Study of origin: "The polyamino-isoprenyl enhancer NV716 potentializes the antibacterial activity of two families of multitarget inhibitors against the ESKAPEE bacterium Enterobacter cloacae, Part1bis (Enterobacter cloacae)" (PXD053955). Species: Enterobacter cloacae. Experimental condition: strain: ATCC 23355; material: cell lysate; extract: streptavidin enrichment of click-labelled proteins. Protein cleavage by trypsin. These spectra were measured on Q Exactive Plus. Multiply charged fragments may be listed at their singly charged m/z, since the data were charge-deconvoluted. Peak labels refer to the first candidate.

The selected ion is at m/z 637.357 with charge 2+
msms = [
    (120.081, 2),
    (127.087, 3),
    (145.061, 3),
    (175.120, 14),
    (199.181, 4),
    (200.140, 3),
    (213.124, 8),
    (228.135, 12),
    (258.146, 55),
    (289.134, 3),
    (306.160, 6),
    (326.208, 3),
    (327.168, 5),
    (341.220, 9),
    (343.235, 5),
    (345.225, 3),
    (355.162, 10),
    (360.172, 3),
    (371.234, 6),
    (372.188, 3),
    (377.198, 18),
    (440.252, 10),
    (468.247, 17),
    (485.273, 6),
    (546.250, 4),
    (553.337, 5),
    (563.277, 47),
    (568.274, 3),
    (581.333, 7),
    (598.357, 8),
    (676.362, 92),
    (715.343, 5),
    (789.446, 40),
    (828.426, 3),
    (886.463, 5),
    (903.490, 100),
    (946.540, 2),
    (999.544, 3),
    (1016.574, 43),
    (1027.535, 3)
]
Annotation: 175.120 [y1]; 306.160 [y2]; 377.198 [y3]; 563.277 [y4]; 676.362 [y5]; 789.446 [y6]; 903.490 [y7]; 1016.574 [y8]; 145.061 [b2]; 258.146 [b3]; 371.234 [b4]; 485.273 [b5]; 598.357 [b6]; 289.134 [y2-NH3]; 360.172 [y3-NH3]; 546.250 [y4-NH3]; 886.463 [y7-NH3]; 999.544 [y8-NH3]; 468.247 [b5-NH3]; 581.333 [b6-NH3]; 343.235 [a4]; 200.140 [int. LN-CO]; 228.135 [int. LN]; 341.220 [int. LLN]
Shortlist:
#1 SGLLNILWAMR | 99%
Modified residues: none; Calculated monoisotopic mass: 1272.7013 Da; Matched intensity: 88%; Backbone bonds with an ion: 9 of 10; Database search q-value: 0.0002; Measured neutral mass: 1272.699 Da